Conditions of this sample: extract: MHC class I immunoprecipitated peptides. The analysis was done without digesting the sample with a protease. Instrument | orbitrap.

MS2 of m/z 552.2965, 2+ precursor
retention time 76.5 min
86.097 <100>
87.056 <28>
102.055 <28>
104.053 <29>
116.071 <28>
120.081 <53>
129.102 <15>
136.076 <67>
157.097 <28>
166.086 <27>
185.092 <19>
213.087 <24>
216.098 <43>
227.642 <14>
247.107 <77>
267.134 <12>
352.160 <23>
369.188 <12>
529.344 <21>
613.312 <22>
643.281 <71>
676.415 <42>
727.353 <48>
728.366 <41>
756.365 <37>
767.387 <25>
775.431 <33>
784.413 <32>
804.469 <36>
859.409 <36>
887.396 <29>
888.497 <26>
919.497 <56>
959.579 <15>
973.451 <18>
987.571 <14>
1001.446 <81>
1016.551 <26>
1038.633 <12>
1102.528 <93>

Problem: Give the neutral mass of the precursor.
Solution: A neutral mass of 1102.578 Da follows from (m/z − 1.00728) × 2.

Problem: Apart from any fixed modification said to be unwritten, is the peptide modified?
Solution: The answer is no.

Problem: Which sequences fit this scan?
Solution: SPDQFQRLL (prob. 0.99)

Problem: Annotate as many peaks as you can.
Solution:
immonium L/I: 86.097
immonium F: 120.081
a2: 157.097
b2: 185.092
y4: 529.344
y5: 676.415
y6: 804.469
b7: 859.409
y7: 919.497
y8: 1016.551

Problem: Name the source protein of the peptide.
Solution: Protein-L-histidine N-pros-methyltransferase (METTL9, Q9H1A3), residues 130 to 138.

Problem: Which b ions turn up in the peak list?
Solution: b2 and b7.

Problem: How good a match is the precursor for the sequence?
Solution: Since the calculated m/z is 552.2958, the error works out to +1.2 ppm.

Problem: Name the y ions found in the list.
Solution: y4, y5, y6, y7 and y8.